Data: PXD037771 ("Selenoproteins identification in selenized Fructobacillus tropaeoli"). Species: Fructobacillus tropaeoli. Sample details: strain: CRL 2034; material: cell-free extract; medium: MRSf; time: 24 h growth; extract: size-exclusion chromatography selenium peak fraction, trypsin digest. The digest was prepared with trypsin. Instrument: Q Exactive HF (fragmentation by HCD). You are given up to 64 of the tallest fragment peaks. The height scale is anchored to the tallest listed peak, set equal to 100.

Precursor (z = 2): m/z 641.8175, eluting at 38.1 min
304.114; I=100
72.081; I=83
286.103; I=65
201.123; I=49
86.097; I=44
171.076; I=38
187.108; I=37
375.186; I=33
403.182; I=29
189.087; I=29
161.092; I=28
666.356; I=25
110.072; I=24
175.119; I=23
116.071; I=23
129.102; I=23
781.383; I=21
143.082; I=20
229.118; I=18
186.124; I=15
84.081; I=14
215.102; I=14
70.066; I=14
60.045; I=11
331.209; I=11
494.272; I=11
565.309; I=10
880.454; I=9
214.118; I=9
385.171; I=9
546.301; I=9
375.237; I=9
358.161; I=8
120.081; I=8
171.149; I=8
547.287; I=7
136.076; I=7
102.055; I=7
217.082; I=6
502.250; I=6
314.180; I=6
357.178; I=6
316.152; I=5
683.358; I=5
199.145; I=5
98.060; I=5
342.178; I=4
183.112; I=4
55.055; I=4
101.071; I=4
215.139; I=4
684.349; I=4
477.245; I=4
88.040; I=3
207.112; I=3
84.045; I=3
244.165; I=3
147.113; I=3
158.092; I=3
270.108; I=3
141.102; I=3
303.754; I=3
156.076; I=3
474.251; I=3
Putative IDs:
#1 STDVVDTAYGVR [99%]
PTMs: none; Formula: C54H87N15O21; Monoisotopic mass: 1281.6201 Da; Explained intensity: 64%; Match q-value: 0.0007; Protein match: Adenylosuccinate lyase (R53137_KAKDMLNK_00058, A0ABN9YIQ0); Measured neutral mass: 1281.620 Da; Termini: one end was not made by the enzyme; Residues whose order the peaks leave open: S1-T2, G10-V11
Marked peaks: 60.045 is a1; 72.081 is immonium V; 88.040 is immonium D; 136.076 is immonium Y; 158.092 is y1-NH3; 161.092 is a2; 171.076 is b2-H2O; 171.149 is int. VV-CO; 175.119 is y1; 187.108 is int. DV-CO; 189.087 is b2; 199.145 is int. VV; 215.102 is int. DV; 217.082 is int. TD; 286.103 is b3-H2O; 304.114 is b3; 314.180 is y3-NH3; 316.152 is int. TDV; 331.209 is y3; 375.186 is a4; 385.171 is b4-H2O; 403.182 is b4; 477.245 is y4-NH3; 494.272 is y4; 502.250 is b5; 565.309 is y5; 666.356 is y6; 781.383 is y7; 880.454 is y8